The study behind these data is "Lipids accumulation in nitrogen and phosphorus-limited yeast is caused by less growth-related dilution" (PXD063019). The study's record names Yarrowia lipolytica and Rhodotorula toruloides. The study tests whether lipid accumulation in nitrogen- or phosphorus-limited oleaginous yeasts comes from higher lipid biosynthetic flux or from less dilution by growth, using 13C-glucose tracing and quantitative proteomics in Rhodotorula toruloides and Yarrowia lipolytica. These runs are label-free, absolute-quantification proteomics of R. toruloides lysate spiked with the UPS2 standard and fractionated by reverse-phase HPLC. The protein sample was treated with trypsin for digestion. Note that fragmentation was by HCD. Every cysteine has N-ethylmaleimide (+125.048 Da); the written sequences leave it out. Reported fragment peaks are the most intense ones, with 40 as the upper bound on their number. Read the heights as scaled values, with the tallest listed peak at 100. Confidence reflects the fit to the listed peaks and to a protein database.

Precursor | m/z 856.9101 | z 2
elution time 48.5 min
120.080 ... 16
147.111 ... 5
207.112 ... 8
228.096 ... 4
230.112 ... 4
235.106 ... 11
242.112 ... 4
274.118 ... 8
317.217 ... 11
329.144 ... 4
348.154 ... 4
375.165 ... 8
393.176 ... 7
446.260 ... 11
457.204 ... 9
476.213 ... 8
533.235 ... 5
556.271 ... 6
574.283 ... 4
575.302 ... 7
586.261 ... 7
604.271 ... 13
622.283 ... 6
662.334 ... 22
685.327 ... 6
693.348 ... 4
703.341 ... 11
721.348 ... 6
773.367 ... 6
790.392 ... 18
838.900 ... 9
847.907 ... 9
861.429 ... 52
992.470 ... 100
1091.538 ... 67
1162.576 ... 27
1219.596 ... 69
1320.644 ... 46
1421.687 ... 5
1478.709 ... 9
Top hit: FSGTTGAVMAQSEEGLK
Confidence: 99%
Mods: none
Bonds covered: 14 of 16
Precursor neutral mass: 1711.806 Da
Order not shown by the fragments: F1-S2, G15-L16
Peak identities: 992.470: y9, 1219.596: y12, 1091.538: y10, 861.429: y8, 1320.644: y13, 1162.576: y11, 662.334: y6, 790.392: y7, 120.080: imm. F, 604.271: b7-H2O, 235.106: b2, 317.217: y3, 703.341: b8-H2O, 446.260: y4, 847.907: precursor-H2O^2, 1478.709: y15, 207.112: a2, 274.118: b3-H2O, 476.213: b5-H2O, 375.165: b4-H2O, 575.302: y5, 393.176: b4, 721.348: b8, 622.283: b7, 773.367: y7-NH3, 147.111: y1, 1421.687: y14, 533.235: b6-H2O, 230.112: int(TGA)